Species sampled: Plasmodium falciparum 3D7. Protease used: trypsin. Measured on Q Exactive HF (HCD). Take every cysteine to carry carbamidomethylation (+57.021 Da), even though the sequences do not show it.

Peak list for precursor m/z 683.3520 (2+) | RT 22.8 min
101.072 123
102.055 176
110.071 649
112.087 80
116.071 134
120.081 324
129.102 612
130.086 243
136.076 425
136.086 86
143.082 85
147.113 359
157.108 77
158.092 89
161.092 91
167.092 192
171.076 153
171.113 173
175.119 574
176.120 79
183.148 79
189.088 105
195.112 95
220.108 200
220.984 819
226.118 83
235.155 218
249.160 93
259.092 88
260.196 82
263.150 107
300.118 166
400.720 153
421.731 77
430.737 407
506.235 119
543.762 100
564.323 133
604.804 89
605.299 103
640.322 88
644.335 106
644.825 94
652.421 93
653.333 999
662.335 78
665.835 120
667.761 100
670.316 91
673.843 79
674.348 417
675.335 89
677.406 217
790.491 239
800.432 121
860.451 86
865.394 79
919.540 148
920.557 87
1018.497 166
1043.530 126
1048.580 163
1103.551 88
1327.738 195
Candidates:
1. STEEELLFNKR (very high, 99%)
PTMs: none; Molecular formula: C59H96N16O21; Monoisotopic mass: 1364.6936 Da; Error: -3.0 ppm; Bonds covered: 7 of 10; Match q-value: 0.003; Taxon: Plasmodium falciparum; Order not shown by the fragments: S1-T2, F8-K10
Annotated peaks: 102.055 immonium E; 112.087 immonium R-NH3; 120.081 immonium F; 157.108 y1-H2O; 158.092 y1-NH3; 161.092 a2; 171.076 b2-H2O; 175.119 y1; 176.120 y1 isotope; 189.088 b2; 300.118 b3-H2O; 564.323 y4; 674.348 precursor-H2O++; 677.406 y5; 790.491 y6; 919.540 y7; 1048.580 y8